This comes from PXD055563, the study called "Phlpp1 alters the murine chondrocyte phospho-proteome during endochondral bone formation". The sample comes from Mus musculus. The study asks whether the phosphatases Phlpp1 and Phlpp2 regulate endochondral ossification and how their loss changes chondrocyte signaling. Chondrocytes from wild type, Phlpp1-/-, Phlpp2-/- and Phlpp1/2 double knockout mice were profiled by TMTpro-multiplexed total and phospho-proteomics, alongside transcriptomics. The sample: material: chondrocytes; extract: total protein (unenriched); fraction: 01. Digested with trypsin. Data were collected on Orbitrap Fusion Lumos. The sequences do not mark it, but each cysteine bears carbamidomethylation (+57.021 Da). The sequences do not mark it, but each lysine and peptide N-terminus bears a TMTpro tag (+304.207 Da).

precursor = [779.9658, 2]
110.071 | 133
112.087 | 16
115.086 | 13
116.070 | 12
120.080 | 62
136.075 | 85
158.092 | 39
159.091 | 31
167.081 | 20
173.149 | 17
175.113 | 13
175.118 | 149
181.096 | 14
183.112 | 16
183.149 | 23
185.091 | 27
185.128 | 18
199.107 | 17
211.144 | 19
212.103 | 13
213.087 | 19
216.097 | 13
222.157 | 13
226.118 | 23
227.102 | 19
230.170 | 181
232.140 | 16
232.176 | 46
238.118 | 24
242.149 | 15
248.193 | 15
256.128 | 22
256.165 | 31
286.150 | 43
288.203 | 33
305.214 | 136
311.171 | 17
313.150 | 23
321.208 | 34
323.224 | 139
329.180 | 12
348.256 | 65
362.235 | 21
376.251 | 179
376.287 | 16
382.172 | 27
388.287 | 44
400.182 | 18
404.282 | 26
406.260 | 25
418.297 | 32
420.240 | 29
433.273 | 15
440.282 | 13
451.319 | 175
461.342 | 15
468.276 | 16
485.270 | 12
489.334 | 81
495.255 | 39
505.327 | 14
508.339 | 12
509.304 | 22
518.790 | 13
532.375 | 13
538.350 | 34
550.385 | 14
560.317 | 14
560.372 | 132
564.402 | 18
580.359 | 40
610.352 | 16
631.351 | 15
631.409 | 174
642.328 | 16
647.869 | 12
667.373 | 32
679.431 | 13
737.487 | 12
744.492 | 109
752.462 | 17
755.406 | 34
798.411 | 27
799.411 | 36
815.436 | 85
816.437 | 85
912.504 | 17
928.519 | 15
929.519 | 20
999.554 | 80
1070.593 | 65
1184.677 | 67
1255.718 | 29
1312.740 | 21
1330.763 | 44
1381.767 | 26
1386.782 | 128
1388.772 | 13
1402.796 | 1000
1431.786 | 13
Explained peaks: 376.251 b1, 631.409 b4, 175.118 y1, 305.214 cleaved tag, 560.372 b3, 744.492 b5, 816.437 y8 13C, 815.436 y8, 489.334 b2, 999.554 y10, 348.256 a1, 1070.593 y11, 286.150 y2-17, 158.092 y1-17, 256.165 LAA internal, 798.411 y8-17, 238.118 PSA-18 internal, 313.150 PSAG internal, 256.128 PSA internal, 400.182 PSAGS internal, 311.171 SLQ-18 internal, 112.087 immonium R-17, 631.351 y6, 461.342 a2, 928.519 y9, 560.317 y5, 216.097 SAG internal, 532.375 a3, 329.180 SLQ internal
Best match: ALAALPSAGSLQR (confidence 99%)
Molecular formula: C62[13C]7H120N18[15N]2O20 | Calculated monoisotopic mass: 1557.9163 Da | Mass error: +0.5 ppm | Explained intensity: 34% | Taxon: Mus musculus | Order taken from the database: P6-S7, G9-Q12